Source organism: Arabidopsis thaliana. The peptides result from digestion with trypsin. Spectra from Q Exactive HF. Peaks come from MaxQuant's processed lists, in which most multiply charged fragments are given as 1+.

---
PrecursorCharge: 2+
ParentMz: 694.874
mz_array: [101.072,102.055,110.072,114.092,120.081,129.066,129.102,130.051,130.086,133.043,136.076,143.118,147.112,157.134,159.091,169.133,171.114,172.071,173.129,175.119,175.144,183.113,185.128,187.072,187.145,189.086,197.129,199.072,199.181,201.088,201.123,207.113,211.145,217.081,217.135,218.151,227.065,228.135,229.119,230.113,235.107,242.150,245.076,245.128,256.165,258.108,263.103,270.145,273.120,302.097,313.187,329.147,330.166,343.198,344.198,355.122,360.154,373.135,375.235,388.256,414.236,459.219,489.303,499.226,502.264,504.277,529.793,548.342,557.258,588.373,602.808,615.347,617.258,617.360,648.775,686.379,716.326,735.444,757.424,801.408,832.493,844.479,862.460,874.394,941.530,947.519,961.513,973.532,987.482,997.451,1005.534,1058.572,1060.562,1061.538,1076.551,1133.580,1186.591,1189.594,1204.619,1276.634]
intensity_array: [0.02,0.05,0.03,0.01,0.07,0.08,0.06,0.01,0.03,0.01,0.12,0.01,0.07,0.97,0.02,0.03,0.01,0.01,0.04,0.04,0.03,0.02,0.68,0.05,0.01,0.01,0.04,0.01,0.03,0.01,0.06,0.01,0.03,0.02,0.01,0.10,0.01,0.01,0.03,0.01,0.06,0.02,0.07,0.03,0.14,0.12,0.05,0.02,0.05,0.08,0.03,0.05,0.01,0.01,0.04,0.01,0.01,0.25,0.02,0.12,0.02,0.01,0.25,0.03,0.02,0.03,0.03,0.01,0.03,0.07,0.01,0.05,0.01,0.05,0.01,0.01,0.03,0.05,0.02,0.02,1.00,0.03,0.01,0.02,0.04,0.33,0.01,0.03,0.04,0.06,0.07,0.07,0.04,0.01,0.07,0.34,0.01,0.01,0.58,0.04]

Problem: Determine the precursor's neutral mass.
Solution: By the relation M = (m/z − 1.00728) × 2, M is 1387.733 Da.

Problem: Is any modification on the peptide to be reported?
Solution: No.

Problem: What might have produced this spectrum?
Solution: AIAGEDPFVTGIAK
Confidence in the match: 0.99

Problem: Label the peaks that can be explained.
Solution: 147.112 (y1), 218.151 (y2), 388.256 (y4), 489.303 (y5), 588.373 (y6), 735.444 (y7), 832.493 (y8), 947.519 (y9), 1076.551 (y10), 1133.580 (y11), 1204.619 (y12), 602.808 (y12²⁺), 185.128 (b2), 256.165 (b3), 313.187 (b4), 557.258 (b6), 129.102 (y1-H2O), 130.086 (y1-NH3), 201.123 (y2-NH3), 157.134 (a2), 101.072 (internal AG-CO), 129.066 (internal AG), 143.118 (internal GI-CO), 171.114 (internal GI), 187.072 (internal GE), 217.081 (internal ED-CO), 217.135 (internal PF-CO), 227.065 (internal ED-H2O), 242.150 (internal IAG), 245.076 (internal ED), 245.128 (internal PF), 258.108 (internal AGE), 302.097 (internal GED), 343.198 (internal TGIA), 344.198 (internal PFV), 360.154 (internal DPF), 373.135 (internal AGED), 502.264 (internal PFVTG), 615.347 (internal PFVTGI), 102.055 (immonium E), 120.081 (immonium F)

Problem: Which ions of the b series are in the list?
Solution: b2, b3, b4 and b6.

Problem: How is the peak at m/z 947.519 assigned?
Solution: That's y9 at m/z 947.519, in other words the last 9 residues (DPFVTGIAK), charge 1+.